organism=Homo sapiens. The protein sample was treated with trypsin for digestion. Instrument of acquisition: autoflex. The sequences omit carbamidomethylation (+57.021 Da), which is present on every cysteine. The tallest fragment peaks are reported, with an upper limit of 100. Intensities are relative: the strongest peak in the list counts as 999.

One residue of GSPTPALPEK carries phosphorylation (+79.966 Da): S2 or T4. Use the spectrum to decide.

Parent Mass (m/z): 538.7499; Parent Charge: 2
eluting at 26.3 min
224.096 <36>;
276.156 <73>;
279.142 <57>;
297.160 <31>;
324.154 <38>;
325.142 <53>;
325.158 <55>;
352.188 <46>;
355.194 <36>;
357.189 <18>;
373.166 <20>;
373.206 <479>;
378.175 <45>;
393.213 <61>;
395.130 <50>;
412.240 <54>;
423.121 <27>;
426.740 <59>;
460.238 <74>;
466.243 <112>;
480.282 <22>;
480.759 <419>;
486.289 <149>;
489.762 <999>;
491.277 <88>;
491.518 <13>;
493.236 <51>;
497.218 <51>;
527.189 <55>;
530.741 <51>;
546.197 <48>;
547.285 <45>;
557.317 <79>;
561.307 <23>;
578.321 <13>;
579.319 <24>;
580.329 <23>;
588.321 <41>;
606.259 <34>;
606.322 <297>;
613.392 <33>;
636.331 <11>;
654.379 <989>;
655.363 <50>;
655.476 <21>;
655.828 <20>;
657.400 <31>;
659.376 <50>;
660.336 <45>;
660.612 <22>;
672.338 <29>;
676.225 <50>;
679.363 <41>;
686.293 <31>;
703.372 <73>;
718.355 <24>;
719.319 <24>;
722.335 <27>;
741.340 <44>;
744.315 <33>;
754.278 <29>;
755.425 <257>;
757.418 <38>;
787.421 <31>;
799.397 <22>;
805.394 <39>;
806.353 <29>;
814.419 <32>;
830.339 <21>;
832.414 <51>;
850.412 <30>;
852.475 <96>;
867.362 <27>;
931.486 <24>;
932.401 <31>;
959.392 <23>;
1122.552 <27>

Ion(s) y(8)++ at 426.740, y(7) at 755.425 and y(8) at 852.475: match for S2, no match for T4. S2 is the modified position, so the peptide reads GS(+79.97)PTPALPEK.

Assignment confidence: 99%
Peak identities:
276.156: y(2)
373.206: y(3)
486.289: y(4)
557.317: y(5)
654.379: y(6)
755.425: y(7)
852.475: y(8)
426.740: y(8)++
423.121: b(4)
355.194: y(3)-H2O
493.236: b(6)-H3PO4
606.322: b(7)-H3PO4
686.293: b(7)-H2O
703.372: b(8)-H3PO4
832.414: b(9)-H3PO4
395.130: a(4)
489.762: p-H3PO4++
480.282: int. PTPAL